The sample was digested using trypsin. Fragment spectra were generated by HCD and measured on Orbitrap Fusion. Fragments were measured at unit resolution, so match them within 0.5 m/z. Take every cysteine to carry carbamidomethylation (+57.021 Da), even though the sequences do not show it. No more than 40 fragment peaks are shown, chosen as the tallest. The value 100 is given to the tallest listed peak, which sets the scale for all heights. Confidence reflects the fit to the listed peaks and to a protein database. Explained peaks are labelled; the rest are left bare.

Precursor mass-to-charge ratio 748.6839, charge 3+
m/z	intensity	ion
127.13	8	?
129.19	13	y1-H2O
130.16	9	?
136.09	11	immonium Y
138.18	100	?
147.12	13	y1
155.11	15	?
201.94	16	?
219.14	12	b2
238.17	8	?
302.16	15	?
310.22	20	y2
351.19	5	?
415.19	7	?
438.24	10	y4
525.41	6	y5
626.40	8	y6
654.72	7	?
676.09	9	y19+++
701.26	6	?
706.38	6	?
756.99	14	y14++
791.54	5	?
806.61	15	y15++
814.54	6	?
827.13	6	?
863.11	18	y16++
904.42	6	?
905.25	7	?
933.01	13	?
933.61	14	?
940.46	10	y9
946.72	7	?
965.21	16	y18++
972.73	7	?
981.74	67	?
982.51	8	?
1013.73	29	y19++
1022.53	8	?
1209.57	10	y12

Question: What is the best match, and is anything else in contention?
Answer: AM(ox)PGM(ox)LVFRPGDANETSGAYK [very strong, 98%]

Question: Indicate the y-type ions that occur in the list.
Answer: y1, y2, y4, y5, y6, y9, y12, y14, y15, y16, y18 and y19.

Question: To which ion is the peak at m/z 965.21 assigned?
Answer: The identity of the m/z 965.21 peak is y18++: the last 18 residues (GMLVFRPGDANETSGAYK), charge 2+.

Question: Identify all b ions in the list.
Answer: b2.

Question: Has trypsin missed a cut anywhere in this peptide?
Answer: Count: 0.